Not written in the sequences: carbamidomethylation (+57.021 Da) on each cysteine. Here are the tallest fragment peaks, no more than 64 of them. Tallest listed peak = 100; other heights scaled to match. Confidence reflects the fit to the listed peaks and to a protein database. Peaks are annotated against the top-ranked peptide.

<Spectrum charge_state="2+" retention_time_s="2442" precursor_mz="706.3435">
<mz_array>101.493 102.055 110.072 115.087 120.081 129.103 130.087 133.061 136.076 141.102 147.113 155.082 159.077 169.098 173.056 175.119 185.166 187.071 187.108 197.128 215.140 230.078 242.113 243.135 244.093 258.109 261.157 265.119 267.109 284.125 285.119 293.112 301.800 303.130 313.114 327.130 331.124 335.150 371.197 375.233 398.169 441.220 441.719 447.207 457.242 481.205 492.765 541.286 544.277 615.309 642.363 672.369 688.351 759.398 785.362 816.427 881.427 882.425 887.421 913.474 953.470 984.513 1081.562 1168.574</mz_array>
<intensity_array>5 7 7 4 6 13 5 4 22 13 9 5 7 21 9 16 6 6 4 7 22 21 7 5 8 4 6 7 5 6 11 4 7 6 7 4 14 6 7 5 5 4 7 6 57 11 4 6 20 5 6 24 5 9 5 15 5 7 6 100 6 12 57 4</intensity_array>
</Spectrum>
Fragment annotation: 175.119 is y1, 375.233 is y3, 672.369 is y6, 759.398 is y7, 816.427 is y8, 913.474 is y9, 457.242 is y9++, 984.513 is y10, 492.765 is y10++, 1081.562 is y11, 541.286 is y11++, 173.056 is b2, 230.078 is b3, 331.124 is b4, 371.197 is y7-H2O++, 313.114 is b4-H2O, 481.205 is b6-H2O, 303.130 is a4, 141.102 is internal-PA-CO, 155.082 is internal-PG, 159.077 is internal-GT, 169.098 is internal-PA, 242.113 is internal-PGS, 102.055 is imm. E
Match: N[Deamidated]GGTPAPGSPAESLR
Confidence in the match: near certain, 98%
Chemical formula: C58H94N18O23
Theoretical neutral mass: 1410.6739 Da
Precursor mass error: -1.0 ppm
Intensity explained: 61%
Species: Mus musculus

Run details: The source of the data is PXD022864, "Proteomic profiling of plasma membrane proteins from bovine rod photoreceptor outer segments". The study covers Bos taurus and Mus musculus. Sample conditions: material: retina serial section; section number: 3. Proteins were proteolysed with trypsin. Instrument used: Q Exactive HF. Fragmentation used: HCD.